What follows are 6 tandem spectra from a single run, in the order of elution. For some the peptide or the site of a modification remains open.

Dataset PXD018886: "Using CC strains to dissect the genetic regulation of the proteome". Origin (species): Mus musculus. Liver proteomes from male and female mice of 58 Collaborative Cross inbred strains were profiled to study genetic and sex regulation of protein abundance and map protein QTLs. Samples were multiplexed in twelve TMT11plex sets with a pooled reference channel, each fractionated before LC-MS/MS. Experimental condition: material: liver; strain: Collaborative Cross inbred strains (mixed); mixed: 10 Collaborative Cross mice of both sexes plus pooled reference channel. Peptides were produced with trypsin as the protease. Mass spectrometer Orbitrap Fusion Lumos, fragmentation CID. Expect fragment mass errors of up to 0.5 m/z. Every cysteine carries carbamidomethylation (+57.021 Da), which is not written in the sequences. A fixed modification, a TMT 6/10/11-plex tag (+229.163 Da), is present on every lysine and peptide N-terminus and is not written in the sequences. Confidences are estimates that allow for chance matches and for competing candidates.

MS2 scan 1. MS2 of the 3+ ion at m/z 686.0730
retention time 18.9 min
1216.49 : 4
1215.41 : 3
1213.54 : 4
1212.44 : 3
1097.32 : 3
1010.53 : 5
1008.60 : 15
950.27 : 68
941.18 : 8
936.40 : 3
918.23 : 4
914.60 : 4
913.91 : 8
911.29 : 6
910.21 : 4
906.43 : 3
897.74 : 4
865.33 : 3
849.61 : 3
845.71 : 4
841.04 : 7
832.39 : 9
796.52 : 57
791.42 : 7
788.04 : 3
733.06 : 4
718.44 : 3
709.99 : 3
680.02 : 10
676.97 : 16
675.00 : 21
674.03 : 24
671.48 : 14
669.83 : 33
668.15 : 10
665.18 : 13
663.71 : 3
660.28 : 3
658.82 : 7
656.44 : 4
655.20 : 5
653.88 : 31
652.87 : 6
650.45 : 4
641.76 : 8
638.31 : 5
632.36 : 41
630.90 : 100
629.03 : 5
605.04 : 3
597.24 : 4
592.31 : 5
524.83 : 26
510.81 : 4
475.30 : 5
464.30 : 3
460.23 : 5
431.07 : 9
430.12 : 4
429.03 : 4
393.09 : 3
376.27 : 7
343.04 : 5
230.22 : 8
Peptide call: no peptide assigned

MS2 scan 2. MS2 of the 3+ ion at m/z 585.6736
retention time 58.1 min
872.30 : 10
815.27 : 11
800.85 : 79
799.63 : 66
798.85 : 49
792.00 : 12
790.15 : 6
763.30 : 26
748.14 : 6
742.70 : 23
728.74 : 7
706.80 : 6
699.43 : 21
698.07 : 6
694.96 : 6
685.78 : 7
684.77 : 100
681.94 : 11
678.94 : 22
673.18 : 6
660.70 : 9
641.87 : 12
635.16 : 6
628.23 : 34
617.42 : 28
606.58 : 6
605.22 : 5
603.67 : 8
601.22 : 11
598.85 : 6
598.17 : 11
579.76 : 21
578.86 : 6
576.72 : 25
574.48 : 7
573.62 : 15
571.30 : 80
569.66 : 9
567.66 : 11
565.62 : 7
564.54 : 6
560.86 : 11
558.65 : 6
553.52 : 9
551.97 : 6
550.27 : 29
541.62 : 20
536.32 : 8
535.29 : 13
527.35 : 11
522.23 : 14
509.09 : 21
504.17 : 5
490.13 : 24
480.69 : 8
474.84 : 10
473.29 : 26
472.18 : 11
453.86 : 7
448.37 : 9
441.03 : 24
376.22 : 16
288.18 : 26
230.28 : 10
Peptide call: LEVQEGGRALLGQR, 30% or EIVGFRSSLCK picked at isotope +1, 10%
More than one peptide fits the precursor and some of the fragments.
Fragment annotation under the best match: b2 or b7++ = 472.18, y4 = 473.29, b8++ = 550.27, b3 = 571.30, precursor-H2O+++ = 579.76, b10++ = 641.87, b4 = 699.43, y13++ = 706.80

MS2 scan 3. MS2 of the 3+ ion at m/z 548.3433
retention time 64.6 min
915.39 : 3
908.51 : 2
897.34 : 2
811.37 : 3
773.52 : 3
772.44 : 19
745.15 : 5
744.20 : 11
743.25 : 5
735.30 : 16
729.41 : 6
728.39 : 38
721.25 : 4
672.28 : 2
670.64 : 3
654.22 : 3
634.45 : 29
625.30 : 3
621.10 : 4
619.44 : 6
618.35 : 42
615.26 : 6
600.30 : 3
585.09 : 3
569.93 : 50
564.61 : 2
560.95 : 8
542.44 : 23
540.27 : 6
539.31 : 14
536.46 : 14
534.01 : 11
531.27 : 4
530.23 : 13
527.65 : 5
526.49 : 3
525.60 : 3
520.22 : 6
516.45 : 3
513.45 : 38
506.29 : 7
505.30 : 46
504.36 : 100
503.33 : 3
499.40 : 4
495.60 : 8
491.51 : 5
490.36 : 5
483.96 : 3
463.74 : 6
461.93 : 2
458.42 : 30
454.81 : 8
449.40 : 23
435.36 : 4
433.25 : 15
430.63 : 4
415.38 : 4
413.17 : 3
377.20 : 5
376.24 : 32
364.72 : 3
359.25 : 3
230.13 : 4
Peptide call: unidentified

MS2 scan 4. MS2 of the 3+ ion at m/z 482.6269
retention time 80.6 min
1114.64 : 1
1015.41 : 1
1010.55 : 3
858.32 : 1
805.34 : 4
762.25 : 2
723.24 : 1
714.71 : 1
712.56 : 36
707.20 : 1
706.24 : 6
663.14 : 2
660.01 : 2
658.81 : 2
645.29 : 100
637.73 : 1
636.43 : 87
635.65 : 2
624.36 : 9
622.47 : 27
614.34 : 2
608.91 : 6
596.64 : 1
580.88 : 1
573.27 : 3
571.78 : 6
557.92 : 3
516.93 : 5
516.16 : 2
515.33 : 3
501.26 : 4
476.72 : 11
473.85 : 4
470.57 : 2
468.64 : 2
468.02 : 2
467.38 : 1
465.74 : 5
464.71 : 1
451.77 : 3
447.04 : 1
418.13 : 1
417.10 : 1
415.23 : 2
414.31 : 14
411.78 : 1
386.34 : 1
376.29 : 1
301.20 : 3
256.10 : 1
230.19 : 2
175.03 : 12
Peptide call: not identified

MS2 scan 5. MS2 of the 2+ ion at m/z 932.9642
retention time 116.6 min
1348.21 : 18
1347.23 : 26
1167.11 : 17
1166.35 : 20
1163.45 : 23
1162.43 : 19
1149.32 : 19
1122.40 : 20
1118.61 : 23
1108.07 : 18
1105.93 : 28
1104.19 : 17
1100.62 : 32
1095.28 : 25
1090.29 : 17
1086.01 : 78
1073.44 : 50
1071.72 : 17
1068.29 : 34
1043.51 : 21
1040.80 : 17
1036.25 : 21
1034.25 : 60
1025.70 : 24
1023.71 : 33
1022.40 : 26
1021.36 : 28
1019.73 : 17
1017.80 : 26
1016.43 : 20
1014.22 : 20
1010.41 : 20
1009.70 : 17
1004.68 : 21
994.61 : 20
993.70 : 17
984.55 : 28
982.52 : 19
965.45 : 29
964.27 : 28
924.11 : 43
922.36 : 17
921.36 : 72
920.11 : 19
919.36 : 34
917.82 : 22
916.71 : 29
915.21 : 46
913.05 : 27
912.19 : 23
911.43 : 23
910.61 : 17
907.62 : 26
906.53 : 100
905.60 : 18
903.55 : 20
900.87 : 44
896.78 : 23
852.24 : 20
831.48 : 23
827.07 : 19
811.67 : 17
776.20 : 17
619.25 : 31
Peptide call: not identified

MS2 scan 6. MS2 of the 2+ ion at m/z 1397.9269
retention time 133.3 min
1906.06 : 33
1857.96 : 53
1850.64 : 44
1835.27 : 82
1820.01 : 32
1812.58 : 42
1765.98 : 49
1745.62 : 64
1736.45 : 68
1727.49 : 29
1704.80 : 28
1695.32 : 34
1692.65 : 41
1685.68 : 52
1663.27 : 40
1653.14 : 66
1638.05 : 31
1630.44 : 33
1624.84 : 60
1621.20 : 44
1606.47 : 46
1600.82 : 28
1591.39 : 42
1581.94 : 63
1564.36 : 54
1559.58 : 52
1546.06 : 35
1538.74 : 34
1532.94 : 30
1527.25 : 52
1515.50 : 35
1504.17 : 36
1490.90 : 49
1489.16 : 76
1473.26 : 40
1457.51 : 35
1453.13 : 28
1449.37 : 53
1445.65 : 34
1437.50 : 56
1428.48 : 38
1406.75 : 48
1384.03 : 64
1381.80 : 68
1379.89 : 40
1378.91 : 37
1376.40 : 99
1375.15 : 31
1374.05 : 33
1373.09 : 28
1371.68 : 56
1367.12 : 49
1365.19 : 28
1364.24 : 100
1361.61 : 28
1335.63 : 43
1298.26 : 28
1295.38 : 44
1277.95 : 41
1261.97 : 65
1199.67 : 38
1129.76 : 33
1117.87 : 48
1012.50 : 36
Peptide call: unassigned